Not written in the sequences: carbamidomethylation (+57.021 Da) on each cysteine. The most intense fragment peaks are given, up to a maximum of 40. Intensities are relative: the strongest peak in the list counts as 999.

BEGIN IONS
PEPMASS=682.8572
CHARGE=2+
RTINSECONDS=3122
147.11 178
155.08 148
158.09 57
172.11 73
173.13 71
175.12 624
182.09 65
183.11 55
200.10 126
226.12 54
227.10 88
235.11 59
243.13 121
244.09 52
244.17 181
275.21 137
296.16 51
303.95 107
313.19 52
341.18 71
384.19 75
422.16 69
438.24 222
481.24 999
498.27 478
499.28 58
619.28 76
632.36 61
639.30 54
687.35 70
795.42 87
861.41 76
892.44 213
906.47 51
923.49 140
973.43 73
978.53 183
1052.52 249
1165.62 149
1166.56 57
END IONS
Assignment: QALEQYEEVKK
Est. probability: 99%
Monoisotopic mass: 1363.6983 Da
Intensity explained: 26%
Bond coverage: 7 of 10
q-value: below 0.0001
From protein: Switch-associated protein 70 (SWAP70, Q9UH65)
Taxon: Homo sapiens
Precursor neutral mass: 1363.700 Da
Order not fixed by the main ion series: Q1-A2, E7-V9
Fragment ions: 147.11 [y1] | 172.11 [a2] | 182.09 [b2-18] | 200.10 [b2] | 275.21 [y2] | 296.16 [b3-17] | 313.19 [b3] | 632.36 [y5] | 795.42 [y6] | 906.47 [y7-17] | 923.49 [y7] | 973.43 [b8-18] | 1052.52 [y8] | 1165.62 [y9]

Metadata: Taxonomy: Homo sapiens. The study asks how loss of the E3 ubiquitin ligase TRAF7, mutated in meningioma, rewires the proteome of primary meningeal cells. These shotgun proteome runs likely compare TRAF7 knockdown (shTRAF7) with GFP control knockdown (shGFP), in triplicate. Sample details: material: primary meningeal cells; extract: tryptic digest, total proteome. Peptides were generated by digestion with trypsin. The instrument in this experiment was Q Exactive HF.